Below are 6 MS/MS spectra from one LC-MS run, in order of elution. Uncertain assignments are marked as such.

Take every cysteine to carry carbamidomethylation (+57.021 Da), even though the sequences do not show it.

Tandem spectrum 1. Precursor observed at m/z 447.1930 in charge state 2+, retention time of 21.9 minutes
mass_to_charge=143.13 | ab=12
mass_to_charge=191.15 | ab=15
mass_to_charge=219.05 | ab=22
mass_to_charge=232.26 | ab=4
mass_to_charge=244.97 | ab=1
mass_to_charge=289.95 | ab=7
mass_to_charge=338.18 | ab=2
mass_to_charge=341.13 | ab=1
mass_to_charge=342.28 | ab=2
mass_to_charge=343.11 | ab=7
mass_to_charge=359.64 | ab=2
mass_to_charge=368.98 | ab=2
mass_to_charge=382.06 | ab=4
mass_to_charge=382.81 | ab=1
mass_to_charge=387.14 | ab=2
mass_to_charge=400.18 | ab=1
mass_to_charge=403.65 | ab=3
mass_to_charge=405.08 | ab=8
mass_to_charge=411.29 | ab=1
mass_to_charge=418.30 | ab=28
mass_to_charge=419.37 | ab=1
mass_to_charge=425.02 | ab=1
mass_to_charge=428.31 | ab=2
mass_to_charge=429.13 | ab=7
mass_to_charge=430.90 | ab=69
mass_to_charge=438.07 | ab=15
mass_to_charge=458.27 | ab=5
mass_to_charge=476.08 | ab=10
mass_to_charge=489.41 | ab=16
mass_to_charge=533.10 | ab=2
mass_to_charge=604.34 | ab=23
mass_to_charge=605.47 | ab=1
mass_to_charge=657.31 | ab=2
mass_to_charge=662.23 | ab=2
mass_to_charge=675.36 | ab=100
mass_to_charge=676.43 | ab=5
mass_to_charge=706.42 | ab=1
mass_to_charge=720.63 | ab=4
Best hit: SMAN[Deamidated]AGEGR (firm)
Protein match: Uncharacterized protein (NPIL_72661, A0A8X6MMH5)
Annotated peaks:
191.15: a2
219.05: b2
232.26: y2
289.95: b3
338.18: y7^2
343.11: y3-18
403.65: y8^2
405.08: b4
418.30: y4
419.37: y4 isotope
438.07: parent-18^2
458.27: b5-18
476.08: b5
489.41: y5
533.10: b6
604.34: y6
605.47: y6 isotope
662.23: b7
675.36: y7
676.43: y7 isotope

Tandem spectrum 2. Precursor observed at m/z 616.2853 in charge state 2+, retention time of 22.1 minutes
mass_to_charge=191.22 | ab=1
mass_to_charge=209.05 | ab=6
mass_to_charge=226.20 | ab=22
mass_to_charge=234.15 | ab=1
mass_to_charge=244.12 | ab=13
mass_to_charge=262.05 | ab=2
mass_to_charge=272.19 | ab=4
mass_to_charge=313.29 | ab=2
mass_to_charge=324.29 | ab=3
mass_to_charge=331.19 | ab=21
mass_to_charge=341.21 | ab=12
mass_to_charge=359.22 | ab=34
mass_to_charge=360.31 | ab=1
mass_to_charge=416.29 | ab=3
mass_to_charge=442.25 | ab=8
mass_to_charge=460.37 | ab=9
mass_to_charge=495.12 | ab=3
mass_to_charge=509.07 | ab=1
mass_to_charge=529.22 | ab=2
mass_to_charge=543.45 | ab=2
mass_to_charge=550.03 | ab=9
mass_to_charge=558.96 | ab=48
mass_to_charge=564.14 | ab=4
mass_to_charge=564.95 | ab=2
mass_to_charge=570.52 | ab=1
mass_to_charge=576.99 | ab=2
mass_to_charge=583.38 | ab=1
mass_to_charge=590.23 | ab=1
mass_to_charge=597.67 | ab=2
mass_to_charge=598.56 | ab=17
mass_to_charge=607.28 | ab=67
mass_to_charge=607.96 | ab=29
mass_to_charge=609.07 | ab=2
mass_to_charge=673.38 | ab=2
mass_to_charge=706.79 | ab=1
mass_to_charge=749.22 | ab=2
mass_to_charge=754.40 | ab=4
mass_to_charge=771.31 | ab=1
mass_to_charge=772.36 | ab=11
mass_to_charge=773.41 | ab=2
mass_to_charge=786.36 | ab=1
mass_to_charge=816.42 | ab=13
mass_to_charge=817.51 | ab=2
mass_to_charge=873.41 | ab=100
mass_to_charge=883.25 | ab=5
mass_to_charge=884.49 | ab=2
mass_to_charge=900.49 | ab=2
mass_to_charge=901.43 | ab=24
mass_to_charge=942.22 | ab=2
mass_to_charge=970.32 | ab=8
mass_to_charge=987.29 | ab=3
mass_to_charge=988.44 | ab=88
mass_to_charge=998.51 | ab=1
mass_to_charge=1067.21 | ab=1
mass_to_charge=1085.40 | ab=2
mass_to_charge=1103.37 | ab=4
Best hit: DKN[Deamidated]GPCVEPSK (firm)
Protein match: Papilin (X975_21234, A0A8X6QDY1)
Annotated peaks:
226.20: b2-18
234.15: y2
244.12: b2
313.29: y3-18
331.19: y3 or a3
341.21: b3-18
359.22: b3
360.31: b3 isotope
416.29: b4
442.25: y4-18
460.37: y4
550.03: y10-18^2
558.96: y10^2
607.28: parent-18^2
673.38: b6
754.40: b7-18
772.36: b7
773.41: b7 isotope
816.42: y7
817.51: y7 isotope
873.41: y8
883.25: b8-18
901.43: b8
988.44: y9
1085.40: b10

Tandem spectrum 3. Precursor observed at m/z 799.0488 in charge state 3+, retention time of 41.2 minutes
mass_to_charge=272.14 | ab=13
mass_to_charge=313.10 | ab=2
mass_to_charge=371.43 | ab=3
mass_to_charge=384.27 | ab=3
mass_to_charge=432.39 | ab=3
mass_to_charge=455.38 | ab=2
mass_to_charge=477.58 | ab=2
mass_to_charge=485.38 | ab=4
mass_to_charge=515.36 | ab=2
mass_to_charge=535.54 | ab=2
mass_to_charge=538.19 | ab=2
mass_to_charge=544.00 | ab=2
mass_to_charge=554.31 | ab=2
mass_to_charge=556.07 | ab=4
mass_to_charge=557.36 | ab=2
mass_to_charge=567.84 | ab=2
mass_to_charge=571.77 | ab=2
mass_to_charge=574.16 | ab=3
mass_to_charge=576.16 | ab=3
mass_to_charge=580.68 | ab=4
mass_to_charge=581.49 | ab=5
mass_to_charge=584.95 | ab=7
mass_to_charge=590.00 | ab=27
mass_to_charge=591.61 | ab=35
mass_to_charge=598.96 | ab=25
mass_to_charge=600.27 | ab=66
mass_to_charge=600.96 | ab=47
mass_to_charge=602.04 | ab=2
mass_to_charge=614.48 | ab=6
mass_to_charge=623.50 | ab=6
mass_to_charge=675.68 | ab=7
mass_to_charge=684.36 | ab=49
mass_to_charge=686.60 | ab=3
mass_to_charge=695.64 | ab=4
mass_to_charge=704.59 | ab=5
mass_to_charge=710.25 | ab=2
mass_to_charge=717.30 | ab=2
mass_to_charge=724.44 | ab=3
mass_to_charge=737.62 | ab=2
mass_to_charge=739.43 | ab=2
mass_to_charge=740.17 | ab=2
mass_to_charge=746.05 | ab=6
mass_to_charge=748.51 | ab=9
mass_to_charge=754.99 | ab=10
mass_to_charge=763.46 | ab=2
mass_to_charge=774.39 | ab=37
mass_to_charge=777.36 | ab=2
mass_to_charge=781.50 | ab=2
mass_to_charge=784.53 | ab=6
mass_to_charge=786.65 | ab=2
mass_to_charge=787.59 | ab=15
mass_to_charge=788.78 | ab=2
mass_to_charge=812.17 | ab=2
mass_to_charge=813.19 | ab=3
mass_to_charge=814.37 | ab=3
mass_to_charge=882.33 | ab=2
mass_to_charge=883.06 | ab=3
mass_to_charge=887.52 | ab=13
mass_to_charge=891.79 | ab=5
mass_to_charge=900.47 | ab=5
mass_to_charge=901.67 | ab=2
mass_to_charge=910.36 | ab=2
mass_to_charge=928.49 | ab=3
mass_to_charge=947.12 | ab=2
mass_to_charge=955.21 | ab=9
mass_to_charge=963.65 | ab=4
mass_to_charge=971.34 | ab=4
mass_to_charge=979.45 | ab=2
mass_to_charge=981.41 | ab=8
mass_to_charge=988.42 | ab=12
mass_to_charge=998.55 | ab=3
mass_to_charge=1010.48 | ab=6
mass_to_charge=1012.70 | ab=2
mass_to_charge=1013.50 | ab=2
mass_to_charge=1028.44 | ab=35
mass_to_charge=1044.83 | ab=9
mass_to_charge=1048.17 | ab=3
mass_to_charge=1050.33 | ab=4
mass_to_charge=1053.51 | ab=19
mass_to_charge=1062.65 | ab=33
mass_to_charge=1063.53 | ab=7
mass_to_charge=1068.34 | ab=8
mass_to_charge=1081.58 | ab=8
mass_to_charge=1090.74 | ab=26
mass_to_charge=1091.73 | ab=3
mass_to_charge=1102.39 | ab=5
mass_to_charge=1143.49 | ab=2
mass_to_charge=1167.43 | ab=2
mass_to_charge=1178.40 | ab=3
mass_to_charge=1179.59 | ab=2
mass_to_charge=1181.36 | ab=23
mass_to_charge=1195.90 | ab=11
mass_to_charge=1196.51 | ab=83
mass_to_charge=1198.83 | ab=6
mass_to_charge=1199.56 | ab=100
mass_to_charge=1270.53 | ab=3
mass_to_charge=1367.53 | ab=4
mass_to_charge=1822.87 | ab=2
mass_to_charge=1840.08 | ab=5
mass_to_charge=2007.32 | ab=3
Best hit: SKPAATGGN[Deamidated]DQPAPNTICENVPR (good); SKPAATGGNDQ[Deamidated]PAPNTICENVPR (speculative)
The site of the modification is ambiguous.
Protein match: Spider silk-constituting element SpiCE-NMa2A1 (SpiCE-NMa2A1, A0A8X6UPN3)
Annotated peaks (best match):
272.14: y2
313.10: b3
384.27: b4
485.38: y4
538.19: b6-18
590.00: b13-18^2
598.96: b13^2
600.27: y10^2
684.36: y12^2
739.43: y13-18^2
748.51: y13^2
754.99: b16^2
774.39: y6
887.52: y7
900.47: b10
901.67: b10 isotope
988.42: y8
1010.48: b11-18
1028.44: b11
1053.51: b21-18^2
1062.65: b21^2
1081.58: y21-18^2
1090.74: y21^2
1196.51: b13
1199.56: y10
1270.53: y11
1367.53: y12

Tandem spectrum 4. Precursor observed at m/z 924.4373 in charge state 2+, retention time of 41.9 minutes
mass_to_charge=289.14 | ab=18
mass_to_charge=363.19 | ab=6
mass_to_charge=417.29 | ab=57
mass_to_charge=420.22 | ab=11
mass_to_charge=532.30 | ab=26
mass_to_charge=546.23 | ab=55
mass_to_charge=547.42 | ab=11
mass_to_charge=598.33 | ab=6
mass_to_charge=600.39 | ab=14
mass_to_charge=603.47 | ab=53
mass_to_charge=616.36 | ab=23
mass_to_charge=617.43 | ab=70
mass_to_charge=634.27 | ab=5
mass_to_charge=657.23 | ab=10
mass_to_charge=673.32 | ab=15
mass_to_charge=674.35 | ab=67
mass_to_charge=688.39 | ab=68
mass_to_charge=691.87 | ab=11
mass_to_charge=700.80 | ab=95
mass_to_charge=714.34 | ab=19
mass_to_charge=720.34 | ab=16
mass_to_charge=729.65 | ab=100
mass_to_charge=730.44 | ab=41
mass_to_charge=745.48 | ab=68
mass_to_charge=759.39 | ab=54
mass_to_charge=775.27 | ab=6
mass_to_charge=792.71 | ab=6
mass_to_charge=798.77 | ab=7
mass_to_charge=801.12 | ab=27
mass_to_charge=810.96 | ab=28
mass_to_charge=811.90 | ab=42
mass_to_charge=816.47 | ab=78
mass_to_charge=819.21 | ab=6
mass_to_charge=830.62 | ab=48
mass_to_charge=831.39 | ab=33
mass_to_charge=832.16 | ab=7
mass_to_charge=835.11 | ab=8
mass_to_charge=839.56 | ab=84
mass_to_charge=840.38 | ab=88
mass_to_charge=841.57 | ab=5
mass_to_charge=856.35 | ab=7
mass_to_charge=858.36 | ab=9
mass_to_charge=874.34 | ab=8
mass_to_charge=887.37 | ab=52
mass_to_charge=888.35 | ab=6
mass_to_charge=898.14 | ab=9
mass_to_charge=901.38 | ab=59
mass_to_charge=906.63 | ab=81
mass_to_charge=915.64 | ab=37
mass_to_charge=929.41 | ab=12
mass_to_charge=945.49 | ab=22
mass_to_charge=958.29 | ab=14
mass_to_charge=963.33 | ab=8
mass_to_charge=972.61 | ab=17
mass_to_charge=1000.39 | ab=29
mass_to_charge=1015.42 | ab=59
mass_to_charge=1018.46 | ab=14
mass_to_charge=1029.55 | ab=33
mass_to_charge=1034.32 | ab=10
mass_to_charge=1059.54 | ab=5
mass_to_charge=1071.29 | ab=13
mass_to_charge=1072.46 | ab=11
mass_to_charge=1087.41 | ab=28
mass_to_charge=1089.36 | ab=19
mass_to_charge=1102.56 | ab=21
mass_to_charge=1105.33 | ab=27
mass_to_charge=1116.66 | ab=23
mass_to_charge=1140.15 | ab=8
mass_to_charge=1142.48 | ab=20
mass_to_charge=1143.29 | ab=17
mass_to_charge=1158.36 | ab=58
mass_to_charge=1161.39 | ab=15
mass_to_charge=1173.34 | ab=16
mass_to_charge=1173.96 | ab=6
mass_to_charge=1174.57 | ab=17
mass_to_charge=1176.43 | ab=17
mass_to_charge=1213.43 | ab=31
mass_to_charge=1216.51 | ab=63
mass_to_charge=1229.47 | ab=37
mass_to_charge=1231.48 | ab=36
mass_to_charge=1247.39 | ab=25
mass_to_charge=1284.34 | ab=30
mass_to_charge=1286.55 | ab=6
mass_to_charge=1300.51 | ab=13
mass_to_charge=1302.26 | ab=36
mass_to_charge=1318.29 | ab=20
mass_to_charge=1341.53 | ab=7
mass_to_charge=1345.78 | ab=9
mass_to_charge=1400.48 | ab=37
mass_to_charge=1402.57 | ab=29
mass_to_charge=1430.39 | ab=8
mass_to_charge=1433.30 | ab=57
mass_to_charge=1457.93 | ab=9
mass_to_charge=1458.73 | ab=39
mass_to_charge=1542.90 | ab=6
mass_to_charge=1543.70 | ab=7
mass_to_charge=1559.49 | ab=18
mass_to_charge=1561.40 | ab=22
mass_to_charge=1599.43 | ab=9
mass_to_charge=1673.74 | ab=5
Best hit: GIGYGP[Oxidation]GGGSGAAAAAAGAEGGR (fair)
Annotated peaks:
289.14: y3
363.19: a4
420.22: a5
546.23: y6
547.42: y6 isotope
600.39: b7-18 or y7-17
617.43: y7
657.23: b8-18
688.39: y8
700.80: y18^2
714.34: b9-18
729.65: y19^2
759.39: y9
810.96: y20^2
819.21: b10
830.62: y10
839.56: y21^2
858.36: b11-18
901.38: y11
915.64: parent-18^2
929.41: b12-18
972.61: y12
1000.39: b13-18
1018.46: b13
1029.55: y13
1089.36: b14
1116.66: y14
1142.48: b15-18
1143.29: b15-18 isotope
1173.34: y15
1231.48: b16
1341.53: b18-18
1400.48: y18
1457.93: y19
1673.74: b22

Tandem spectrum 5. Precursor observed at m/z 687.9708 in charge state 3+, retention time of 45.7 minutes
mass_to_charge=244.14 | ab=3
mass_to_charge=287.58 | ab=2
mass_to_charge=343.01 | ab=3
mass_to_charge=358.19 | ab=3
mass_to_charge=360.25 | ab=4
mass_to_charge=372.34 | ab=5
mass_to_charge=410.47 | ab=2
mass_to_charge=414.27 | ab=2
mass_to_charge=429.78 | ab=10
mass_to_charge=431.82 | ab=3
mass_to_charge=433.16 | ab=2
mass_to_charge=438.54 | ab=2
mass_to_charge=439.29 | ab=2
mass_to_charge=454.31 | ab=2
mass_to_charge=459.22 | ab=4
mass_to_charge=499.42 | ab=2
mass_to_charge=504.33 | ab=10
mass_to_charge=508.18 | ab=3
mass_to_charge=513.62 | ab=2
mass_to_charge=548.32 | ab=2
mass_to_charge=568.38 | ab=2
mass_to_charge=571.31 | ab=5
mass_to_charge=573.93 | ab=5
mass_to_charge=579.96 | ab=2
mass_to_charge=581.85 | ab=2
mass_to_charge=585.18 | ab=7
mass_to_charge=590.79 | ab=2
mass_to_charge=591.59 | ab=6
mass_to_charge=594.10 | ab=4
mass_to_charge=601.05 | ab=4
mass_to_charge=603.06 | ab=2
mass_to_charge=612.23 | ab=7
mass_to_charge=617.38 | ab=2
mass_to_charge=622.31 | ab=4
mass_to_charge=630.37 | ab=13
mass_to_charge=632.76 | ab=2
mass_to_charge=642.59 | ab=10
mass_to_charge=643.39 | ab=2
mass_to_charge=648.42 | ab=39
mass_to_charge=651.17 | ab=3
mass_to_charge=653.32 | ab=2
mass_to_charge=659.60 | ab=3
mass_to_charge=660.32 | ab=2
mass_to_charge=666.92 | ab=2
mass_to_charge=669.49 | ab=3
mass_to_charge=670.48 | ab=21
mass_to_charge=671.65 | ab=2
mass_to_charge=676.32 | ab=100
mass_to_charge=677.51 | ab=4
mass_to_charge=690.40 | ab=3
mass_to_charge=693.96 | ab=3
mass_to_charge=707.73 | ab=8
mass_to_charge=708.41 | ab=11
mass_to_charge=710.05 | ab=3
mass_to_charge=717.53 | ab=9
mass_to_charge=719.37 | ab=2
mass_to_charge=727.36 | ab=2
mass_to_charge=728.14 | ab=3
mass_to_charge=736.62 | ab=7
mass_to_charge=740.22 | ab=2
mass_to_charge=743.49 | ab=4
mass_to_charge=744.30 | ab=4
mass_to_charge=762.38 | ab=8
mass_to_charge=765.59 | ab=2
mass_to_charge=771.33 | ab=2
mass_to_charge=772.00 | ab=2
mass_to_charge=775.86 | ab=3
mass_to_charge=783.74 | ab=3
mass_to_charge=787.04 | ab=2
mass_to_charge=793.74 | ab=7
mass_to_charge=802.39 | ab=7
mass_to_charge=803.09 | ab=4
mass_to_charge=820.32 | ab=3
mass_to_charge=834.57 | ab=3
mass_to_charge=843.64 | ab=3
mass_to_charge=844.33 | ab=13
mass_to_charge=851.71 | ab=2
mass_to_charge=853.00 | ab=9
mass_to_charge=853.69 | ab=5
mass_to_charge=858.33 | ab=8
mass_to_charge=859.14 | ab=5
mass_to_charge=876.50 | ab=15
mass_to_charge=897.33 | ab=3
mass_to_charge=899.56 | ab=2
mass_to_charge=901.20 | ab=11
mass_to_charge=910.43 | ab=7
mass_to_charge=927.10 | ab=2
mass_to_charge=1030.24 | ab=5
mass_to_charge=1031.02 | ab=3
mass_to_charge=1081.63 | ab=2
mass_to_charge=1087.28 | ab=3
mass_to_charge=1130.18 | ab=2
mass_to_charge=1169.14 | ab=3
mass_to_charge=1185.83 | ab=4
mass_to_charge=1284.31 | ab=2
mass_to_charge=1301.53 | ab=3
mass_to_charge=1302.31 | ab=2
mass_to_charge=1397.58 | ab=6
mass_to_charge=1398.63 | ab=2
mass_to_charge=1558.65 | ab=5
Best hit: GWNTGNNGGGN[Deamidated]GVDLGSGSGGAR (good); GWNTGNN[Deamidated]GGGNGVDLGSGSGGAR (speculative)
The site of the modification is ambiguous.
Protein match: Uncharacterized protein (NPIL_72661, A0A8X6MMH5)
Annotated peaks (best match):
244.14: b2
358.19: b3
360.25: y4
429.78: b9^2 or y10-18^2
459.22: b4
504.33: y6
630.37: b6
642.59: b14-18^2
648.42: y8
743.49: y9-18
744.30: b7
802.39: y19^2
844.33: y20-18^2 or y20-17^2
853.00: y20^2
858.33: b9
859.14: b9 isotope
876.50: y10
901.20: y21-18^2
1301.53: b14
1558.65: b17

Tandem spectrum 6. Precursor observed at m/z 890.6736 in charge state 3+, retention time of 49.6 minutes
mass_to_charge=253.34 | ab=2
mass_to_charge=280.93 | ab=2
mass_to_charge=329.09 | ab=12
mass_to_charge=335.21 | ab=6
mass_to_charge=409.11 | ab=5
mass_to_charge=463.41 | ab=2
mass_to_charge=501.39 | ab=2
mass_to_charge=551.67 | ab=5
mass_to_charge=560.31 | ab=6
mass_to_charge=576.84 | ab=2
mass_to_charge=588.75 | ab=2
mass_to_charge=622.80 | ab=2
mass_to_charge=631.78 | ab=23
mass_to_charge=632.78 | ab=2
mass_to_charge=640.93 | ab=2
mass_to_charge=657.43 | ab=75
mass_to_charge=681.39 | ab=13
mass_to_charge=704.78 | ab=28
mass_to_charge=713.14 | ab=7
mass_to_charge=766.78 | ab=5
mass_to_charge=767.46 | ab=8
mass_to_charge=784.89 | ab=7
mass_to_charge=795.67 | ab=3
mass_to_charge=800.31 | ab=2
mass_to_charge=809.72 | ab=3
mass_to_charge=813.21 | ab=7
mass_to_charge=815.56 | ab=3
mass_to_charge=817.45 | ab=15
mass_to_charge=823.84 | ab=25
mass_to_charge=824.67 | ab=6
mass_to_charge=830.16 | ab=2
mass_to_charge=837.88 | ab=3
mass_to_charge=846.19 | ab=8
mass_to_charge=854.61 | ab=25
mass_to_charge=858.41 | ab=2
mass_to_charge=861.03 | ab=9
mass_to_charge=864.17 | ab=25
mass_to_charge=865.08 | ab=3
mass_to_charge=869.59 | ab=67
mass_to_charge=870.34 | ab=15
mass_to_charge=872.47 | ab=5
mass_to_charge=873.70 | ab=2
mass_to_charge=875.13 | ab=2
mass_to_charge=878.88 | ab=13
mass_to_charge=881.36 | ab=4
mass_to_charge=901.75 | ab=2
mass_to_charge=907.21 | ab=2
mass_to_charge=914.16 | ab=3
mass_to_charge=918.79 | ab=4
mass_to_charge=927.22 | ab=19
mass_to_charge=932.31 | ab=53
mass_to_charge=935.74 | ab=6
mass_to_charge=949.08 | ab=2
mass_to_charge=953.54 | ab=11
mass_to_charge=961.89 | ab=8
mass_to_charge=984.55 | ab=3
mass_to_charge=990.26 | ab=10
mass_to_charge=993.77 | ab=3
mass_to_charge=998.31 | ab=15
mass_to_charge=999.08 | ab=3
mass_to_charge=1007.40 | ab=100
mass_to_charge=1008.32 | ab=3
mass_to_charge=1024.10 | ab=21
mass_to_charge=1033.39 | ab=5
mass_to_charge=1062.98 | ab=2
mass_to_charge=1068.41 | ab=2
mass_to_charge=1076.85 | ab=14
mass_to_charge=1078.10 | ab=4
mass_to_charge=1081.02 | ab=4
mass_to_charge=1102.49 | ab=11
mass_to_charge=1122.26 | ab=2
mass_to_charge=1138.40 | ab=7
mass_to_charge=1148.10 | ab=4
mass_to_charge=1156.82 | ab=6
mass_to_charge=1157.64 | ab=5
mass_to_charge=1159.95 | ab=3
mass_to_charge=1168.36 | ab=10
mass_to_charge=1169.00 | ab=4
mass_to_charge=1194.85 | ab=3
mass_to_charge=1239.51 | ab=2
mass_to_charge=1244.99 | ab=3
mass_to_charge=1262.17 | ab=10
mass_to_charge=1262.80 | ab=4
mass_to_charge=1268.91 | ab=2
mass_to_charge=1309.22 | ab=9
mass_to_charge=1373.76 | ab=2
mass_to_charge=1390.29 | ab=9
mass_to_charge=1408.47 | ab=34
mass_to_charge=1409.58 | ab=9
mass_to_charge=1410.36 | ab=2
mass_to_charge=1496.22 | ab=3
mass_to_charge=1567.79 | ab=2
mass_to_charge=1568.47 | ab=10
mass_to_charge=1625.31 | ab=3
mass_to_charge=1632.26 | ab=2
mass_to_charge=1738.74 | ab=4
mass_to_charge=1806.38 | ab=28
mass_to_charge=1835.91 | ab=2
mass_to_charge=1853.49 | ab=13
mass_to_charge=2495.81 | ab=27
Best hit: N[Deamidated]GGQCSCVCGGGNVCGIDCPPQCR (firm)
Protein match: Spider silk-constituting element SpiCE-NMa2A5 (SpiCE-NMa2A5, A0A8X6USZ9)
Annotated peaks:
329.09: y5^2
335.21: y2
409.11: y6^2
551.67: y9^2
560.31: y4
631.78: y10^2
657.43: y5
681.39: y11^2
704.78: b14^2
766.78: y13^2
784.89: b15^2
800.31: y6-17
813.21: b16^2
817.45: y6
823.84: y15^2
846.19: b8-18
861.03: b17-18^2
864.17: b8
865.08: b8 isotope
869.59: b17^2
914.16: y7-18
927.22: b18^2
932.31: y7
953.54: y17^2
998.31: b19-18^2
1007.40: b19^2
1024.10: b9
1033.39: y18^2
1076.85: y19^2
1102.49: y9
1138.40: b11
1148.10: y20-18^2
1156.82: y20^2
1168.36: b22^2
1262.17: y10
1309.22: b13
1390.29: b14-18
1408.47: b14
1409.58: b14 isotope
1568.47: b15
1625.31: b16
1738.74: b17
1806.38: y16
1853.49: b18
2495.81: b23

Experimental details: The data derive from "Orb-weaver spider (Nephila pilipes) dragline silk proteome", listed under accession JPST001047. Taxon: Nephila pilipes. Conditions of this sample: material: dragline silk. Proteolytic enzyme: trypsin. Analysis was carried out on LTQ Orbitrap. Fragment tolerance: 0.5 m/z.